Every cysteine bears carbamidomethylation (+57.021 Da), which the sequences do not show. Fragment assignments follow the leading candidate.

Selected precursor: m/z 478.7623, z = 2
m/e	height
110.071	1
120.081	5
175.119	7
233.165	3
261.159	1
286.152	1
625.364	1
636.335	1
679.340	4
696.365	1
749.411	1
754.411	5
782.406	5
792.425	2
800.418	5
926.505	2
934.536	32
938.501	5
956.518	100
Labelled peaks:
175.119: y1 +R
696.365: y6
261.159: b2 +FL
782.406: b7
679.340: y6-NH3
792.425: y7-NH3
233.165: a2
754.411: a7
956.518: precursor
120.081: immonium F
Assignment: FLASLVER + a sodium ion in place of a proton (+21.982 Da) (site open) (unlikely, 35%)
Neutral mass: 955.510 Da

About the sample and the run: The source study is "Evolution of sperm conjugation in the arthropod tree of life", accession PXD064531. Conditions of this sample: organism: Cuerna striata; material: spermatostyles (pooled from several males); extract: SDS-PAGE gel slice, in-gel tryptic digest; fraction: gel slice 2. Proteins were cut into peptides with trypsin. These spectra were measured on Orbitrap Fusion Lumos.